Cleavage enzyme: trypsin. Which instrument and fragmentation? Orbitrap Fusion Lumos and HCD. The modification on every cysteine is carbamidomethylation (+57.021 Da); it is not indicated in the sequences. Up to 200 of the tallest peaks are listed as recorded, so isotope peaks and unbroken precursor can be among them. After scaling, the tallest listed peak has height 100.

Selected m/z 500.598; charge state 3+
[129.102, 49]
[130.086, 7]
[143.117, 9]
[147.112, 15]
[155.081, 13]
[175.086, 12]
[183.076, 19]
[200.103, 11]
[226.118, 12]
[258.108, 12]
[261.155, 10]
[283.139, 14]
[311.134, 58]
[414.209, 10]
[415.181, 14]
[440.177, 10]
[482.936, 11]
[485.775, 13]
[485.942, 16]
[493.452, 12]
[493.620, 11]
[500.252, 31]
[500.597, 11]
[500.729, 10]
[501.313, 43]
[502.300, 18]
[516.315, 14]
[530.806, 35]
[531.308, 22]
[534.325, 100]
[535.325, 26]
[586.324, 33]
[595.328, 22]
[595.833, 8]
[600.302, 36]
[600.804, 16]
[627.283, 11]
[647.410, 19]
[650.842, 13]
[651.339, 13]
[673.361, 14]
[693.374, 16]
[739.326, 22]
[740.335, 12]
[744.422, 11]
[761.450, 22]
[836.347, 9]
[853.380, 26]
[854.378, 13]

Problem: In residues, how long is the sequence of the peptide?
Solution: The peptide is 13 residues long.

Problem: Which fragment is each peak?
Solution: y5 = 534.325, b3 = 311.134, y1-18 = 129.102, y9^2 = 530.806, y10-18^2 = 586.324, b7 = 853.380, y5 iso1 = 535.325, y7 = 761.450, b6 = 739.326, y9^2 iso1 = 531.308, y10^2 = 595.328, b2 = 183.076, y6 = 647.410, y8^2 = 502.300, y1 = 147.112, a3 = 283.139, y5-18 = 516.315, b7 iso1 = 854.378, y11-17^2 = 650.842, a2 = 155.081, y11-17^2 iso1 = 651.339, internal QE = 258.108, b6 iso1 = 740.335, internal AQ = 200.103, y7-17 = 744.422, parent^3 = 500.597, internal GK(gg)N = 414.209, b4 = 440.177, b7-17 = 836.347, y10^2 iso1 = 595.833, y1-17 = 130.086

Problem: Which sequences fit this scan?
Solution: (pyro)-QAQEGK(gg)NIGTTKK
Probability correct: 99%